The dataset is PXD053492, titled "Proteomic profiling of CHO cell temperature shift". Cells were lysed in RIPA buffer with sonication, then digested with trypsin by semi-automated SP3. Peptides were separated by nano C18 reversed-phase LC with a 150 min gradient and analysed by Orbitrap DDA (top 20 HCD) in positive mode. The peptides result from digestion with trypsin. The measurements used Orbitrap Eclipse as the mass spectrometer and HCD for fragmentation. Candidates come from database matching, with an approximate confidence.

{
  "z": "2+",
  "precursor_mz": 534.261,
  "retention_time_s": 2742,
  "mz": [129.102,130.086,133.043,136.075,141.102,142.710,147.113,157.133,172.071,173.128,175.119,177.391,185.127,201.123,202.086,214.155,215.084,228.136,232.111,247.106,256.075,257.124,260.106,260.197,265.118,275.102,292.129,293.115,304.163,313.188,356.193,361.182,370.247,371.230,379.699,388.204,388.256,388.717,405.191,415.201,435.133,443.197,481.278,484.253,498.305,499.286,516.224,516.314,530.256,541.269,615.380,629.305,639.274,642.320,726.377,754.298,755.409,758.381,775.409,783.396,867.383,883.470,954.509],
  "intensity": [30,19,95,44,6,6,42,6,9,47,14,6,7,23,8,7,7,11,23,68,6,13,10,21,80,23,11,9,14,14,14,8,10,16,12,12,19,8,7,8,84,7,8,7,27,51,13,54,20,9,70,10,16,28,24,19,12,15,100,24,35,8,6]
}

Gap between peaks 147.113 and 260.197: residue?
Gap of 113.084 observed, consistent with residue mass 113.084 for leucine or isoleucine (L/I).

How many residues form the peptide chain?
It has 8 residues.

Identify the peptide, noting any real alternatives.
  EYC[+57.0215]VQQLK (0.99)

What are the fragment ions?
147.113: y1 +K, 260.197: y2 +L, 388.256: y3 +Q, 516.314: y4 +Q, 615.380: y5 +V, 775.409: y6 +C[+57.0215], 388.204: y6++, 293.115: b2 +EY, 129.102: y1-H2O, 130.086: y1-NH3, 370.247: y3-H2O, 371.230: y3-NH3, 498.305: y4-H2O, 499.286: y4-NH3, 758.381: y6-NH3, 379.699: y6-NH3++, 275.102: b2-H2O, 435.133: b3-H2O, 265.118: a2, 228.136: int VQ, 232.111: int C[+57.0215]V-CO, 257.124: int QQ, 260.106: int C[+57.0215]V, 356.193: int VQQ, 516.224: int C[+57.0215]VQQ, 133.043: immonium C(cam), 136.075: immonium Y

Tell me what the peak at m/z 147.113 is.
The ion observed at m/z 147.113 is y1. It represents the last residue (K), charge 1+.

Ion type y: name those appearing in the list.
y1, y2, y3, y4, y5 and y6.

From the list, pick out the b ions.
b2.

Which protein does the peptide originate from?
Heat shock protein HSP 90-alpha (HSP90AA1, P46633), residues 528 to 535; number of other genes with the same peptide: 9.